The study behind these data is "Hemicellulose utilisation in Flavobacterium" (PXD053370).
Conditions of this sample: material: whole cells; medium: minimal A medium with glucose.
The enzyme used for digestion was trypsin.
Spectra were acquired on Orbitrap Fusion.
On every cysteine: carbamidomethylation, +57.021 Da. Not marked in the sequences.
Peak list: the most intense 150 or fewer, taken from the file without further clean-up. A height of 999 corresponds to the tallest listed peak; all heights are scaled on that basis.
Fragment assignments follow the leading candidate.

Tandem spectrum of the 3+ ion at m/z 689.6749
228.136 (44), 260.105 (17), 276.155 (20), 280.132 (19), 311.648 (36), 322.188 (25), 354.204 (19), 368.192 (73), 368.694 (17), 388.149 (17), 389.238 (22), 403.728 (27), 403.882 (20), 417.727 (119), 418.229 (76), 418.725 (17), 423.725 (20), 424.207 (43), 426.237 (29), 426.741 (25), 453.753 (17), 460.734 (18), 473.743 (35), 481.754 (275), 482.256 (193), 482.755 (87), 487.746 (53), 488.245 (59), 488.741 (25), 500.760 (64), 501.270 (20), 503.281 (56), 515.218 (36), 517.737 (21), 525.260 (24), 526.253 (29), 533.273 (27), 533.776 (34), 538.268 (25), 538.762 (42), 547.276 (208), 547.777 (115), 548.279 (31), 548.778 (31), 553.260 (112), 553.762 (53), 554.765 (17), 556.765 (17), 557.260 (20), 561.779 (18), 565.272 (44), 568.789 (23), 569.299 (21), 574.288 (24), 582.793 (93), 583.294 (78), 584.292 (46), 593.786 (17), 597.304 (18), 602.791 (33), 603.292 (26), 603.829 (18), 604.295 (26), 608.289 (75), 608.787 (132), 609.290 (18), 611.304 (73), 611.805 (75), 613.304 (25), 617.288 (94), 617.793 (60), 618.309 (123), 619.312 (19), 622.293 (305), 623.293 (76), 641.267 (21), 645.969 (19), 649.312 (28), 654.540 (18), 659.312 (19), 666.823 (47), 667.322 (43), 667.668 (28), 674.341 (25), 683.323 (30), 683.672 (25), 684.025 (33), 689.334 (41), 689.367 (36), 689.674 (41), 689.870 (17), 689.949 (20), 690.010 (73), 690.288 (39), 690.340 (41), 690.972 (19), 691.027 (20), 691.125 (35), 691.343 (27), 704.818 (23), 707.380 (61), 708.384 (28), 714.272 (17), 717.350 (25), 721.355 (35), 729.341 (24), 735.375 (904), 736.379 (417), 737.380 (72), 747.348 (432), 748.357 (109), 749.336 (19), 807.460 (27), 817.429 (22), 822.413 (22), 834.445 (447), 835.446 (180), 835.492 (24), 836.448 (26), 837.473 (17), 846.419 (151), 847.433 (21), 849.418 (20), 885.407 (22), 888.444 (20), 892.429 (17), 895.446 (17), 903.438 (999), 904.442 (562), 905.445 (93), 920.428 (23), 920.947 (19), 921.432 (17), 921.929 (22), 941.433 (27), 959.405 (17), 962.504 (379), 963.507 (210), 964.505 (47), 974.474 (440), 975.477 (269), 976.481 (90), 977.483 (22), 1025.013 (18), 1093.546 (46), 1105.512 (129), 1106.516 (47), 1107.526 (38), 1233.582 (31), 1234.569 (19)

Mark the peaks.
mz,ion
276.16,y2 +EK
389.24,y3 +L
503.28,y4 +N
618.31,y5 +D
747.35,y6 +E
846.42,y7 +V
903.44,y8 +G
974.47,y9 +A
487.75,y9++
1105.51,y10 +M
553.26,y10++
1233.58,y11 +Q
617.29,y11++
666.82,y12++ +V
322.19,b3 +LHA
565.27,b5 +NE
622.29,b6 +G
311.65,b6++
735.38,b7 +I
368.19,b7++
834.45,b8 +V
417.73,b8++
962.50,b9 +Q
481.75,b9++
1093.55,b10 +M
547.28,b10++
582.79,b11++ +A
611.30,b12++ +G
729.34,y6-H2O
608.29,y11-H2O++
817.43,b8-NH3
538.27,b10-H2O++
538.76,b10-NH3++
574.29,b11-NH3++
602.79,b12-NH3++
707.38,a7
683.67,parent-H2O+++
689.67,parent+++
260.11,int QM
368.69,b7++ 13C
418.23,b8++ 13C
482.26,b9++ 13C
482.76,b9++ 13C2
488.25,y9++ 13C
547.78,b10++ 13C
548.28,b10++ 13C2
548.78,b10++ 13C3
553.76,y10++ 13C
583.29,b11++ 13C
603.29,b12-NH3++ 13C
611.81,b12++ 13C
617.79,y11++ 13C
619.31,y5 13C
623.29,b6 13C
667.32,y12++ 13C
690.01,parent+++ 13C
690.34,parent+++ 13C2
708.38,a7 13C
736.38,b7 13C
737.38,b7 13C2
748.36,y6 13C
835.45,b8 13C
836.45,b8 13C2
904.44,y8 13C
905.45,y8 13C2
963.51,b9 13C
964.51,b9 13C2
975.48,y9 13C
976.48,y9 13C2
977.48,y9 13C3
1106.52,y10 13C
1107.53,y10 13C2

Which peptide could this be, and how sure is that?
  LHANEGIVQMAGVEDNLEK (prob. 0.99)

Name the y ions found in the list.
y2, y3, y4, y5, y6, y7, y8, y9, y10, y11 and y12.

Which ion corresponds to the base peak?
The ion y8 gives the peak at m/z 903.438; it corresponds to the last 8 residues (GVEDNLEK), charge 1+.

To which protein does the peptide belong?
Glutamine--fructose-6-phosphate aminotransferase [isomerizing] (glmS, A0A444VX27, Flavobacterium anhuiense), residues 278 to 296.